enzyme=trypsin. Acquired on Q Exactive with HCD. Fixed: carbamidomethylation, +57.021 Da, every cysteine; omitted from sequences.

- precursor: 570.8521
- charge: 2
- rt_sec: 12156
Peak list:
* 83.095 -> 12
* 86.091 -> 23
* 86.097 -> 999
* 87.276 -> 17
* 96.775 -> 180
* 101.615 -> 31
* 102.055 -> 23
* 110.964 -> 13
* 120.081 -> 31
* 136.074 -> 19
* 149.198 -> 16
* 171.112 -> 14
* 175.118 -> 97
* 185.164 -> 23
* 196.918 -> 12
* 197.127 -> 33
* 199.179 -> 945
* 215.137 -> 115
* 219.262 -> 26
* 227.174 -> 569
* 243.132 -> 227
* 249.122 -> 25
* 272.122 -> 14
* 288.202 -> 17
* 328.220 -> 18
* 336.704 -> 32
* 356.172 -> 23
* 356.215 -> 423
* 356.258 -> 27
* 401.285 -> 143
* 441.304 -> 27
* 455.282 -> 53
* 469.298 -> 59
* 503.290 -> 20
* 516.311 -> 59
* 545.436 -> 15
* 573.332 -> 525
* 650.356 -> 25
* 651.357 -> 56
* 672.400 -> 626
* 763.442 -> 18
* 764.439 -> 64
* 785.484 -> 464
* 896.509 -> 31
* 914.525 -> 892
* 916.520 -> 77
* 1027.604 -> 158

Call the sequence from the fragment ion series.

For the precursor at m/z 570.8521 in charge state 2+, the neutral mass is 1139.690 Da.

y fragments, read from the C-terminus, starting with one water and one proton (19.018):
y1 175.118: +156.100 = R
y2 288.202: +113.084 = L/I
y3 401.285: +113.083 = L/I
y4 516.311: +115.026 = D
y5 573.332: +57.021 = G
y6 672.400: +99.068 = V
y7 785.484: +113.084 = L/I
y8 914.525: +129.041 = E
y9 1027.604: +113.079 = L/I
Remaining mass between the last y ion and MH+: 113.09 = L/I

The b series is read from the N-terminus and starts from a proton (1.007):
b2 227.174: +226.167 = maybe L/I + L/I
b3 356.215: +129.041 = E
b4 469.298: +113.083 = L/I

The peptide assignment is ILEIVGDILR, for which the calculated mass is 1139.691 Da. Caveat: nothing in these steps tells L from I.

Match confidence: 99%
Annotated peaks: L/I immonium (86.097), a2 (199.179), y8 (914.525), y6 (672.400), b2 (227.174), y5 (573.332), y7 (785.484), b3 (356.215), internal-LE (243.132), y9 (1027.604), y3 (401.285), internal-LE-CO (215.137), y1 (175.118), b4 (469.298), y4 (516.311), internal-LEIV (455.282), y6(2+) (336.704), y8-H2O (896.509), a4 (441.304), E immonium (102.055), a3 (328.220), y2 (288.202), internal-VGD (272.122)